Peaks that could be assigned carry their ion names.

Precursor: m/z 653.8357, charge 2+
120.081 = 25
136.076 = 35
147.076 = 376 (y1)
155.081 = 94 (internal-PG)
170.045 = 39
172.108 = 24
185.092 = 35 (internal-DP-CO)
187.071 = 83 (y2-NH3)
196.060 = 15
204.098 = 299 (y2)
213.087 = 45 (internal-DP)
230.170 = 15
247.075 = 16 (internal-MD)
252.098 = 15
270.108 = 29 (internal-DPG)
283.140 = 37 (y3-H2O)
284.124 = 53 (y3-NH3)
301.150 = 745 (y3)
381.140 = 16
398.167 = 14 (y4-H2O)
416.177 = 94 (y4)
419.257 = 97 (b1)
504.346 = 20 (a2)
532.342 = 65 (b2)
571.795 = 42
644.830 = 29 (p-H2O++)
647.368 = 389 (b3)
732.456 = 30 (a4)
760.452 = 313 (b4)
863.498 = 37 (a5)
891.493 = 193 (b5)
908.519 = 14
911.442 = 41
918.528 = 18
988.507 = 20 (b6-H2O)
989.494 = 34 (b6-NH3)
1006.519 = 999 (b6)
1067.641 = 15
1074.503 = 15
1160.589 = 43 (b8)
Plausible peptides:
1) (tmtpro)-NLDLMDPGQ (confident, 99%)
PTMs: a TMTpro tag on the N-terminus
Formula: C49[13C]7H92N12[15N]2O19S
Mass error: +0.7 ppm
Matched intensity: 93%
Bonds covered: 8 of 8
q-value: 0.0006
Protein: cAMP-dependent protein kinase type II-alpha regulatory subunit (Prkar2a, P12367)
Protein's organism: Mus musculus
Order not fixed by the main ion series: none

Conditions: Biological source: Mus musculus. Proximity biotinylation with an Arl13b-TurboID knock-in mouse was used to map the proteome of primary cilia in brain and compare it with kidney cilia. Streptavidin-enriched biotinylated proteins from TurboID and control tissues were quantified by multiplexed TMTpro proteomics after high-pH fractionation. Sample details: extract: streptavidin-enriched biotinylated proteins; fraction: fraction 3. Digestion enzyme: trypsin. Fragment ions were generated by HCD.